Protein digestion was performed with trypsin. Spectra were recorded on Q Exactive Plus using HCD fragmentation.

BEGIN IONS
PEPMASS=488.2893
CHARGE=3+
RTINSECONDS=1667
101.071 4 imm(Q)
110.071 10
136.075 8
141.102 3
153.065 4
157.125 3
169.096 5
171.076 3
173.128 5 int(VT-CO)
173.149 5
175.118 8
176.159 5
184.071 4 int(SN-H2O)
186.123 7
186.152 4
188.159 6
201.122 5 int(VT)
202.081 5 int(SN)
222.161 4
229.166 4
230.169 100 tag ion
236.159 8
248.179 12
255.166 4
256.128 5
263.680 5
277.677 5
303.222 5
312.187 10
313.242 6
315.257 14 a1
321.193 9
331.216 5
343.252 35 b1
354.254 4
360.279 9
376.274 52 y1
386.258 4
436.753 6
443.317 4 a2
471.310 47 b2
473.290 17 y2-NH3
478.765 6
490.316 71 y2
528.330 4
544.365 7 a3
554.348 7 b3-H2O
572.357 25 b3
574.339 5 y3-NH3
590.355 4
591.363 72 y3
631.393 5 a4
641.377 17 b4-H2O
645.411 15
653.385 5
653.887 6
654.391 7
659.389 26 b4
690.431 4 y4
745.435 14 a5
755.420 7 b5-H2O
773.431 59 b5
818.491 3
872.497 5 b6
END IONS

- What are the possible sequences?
  [TMT6plex]-IQTSNVTNK[TMT6plex] 99%

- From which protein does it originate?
  RNA-binding protein Raly (Raly, Q64012), residues 5 to 13.

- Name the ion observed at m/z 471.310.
  m/z 471.310, ion b2, the first 2 residues (IQ), charge 1+.

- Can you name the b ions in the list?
  b1, b2, b3, b4, b5 and b6.